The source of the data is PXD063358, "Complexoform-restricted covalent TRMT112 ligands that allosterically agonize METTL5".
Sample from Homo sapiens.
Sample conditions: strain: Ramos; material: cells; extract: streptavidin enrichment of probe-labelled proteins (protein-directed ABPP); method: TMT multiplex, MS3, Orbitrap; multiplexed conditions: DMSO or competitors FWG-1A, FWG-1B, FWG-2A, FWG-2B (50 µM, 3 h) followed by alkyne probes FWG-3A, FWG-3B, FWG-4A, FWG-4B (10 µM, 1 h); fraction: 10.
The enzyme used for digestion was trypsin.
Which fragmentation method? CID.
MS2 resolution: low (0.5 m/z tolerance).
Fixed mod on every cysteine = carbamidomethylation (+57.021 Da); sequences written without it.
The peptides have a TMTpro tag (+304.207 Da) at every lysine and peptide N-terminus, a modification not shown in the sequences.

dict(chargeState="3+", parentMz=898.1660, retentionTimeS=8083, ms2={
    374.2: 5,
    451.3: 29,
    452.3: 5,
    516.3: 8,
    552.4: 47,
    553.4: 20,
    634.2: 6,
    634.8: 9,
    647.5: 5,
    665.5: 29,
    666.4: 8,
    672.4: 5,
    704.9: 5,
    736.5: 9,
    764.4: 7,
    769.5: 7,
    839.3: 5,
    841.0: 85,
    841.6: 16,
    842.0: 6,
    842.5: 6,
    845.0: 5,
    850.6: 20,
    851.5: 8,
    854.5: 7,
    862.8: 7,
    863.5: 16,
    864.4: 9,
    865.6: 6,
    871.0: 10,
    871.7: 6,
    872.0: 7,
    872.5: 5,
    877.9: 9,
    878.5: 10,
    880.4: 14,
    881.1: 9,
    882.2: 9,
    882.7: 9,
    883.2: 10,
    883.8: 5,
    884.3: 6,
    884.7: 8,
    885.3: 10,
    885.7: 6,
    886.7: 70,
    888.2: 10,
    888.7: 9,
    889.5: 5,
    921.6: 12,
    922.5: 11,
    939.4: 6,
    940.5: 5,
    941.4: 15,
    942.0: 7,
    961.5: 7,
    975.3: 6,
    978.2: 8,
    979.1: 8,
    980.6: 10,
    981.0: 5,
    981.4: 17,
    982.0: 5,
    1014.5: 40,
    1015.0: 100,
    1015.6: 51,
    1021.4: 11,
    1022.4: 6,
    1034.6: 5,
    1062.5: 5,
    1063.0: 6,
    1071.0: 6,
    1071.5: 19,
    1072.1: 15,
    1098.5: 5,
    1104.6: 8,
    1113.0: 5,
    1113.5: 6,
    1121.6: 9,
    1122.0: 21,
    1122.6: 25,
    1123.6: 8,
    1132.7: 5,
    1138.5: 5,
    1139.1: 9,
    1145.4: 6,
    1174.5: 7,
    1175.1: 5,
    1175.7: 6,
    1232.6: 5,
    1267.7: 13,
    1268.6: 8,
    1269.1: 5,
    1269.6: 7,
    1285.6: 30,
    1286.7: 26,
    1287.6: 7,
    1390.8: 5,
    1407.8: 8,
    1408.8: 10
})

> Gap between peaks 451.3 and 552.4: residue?
A residue mass of 101.0, that of threonine (T), matches the observed gap of 101.1.

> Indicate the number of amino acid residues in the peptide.
Residue count: 19.

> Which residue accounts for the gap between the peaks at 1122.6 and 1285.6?
Taking the difference yields 163.0, in agreement with tyrosine (Y), residue mass 163.1.

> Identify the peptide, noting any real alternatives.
{"QM(+15.99)LAVSATYPEFLANALTK": "99%"}

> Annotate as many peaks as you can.
1015.0 b16++, 886.7 b13++, 552.4 y2+, 1285.6 b9+, 451.3 y1+, 665.5 y3+, 1286.7 b9+ iso1, 1122.6 b8+, 850.6 y5+, 553.4 y2+ iso1, 863.5 b5+, 1267.7 b9-H2O+, 921.6 y6+, 736.5 y4+, 864.4 b5+ iso1, 1121.6 b18++ or y18-H2O++, 979.1 b15++, 1407.8 y10+, 1123.6 b8+ iso1, 666.4 y3+ iso1, 1268.6 b9-H2O+ iso1, 851.5 y5+ iso1, 764.4 b4+, 1390.8 y10-NH3+, 1034.6 y7+, 452.3 y1+ iso1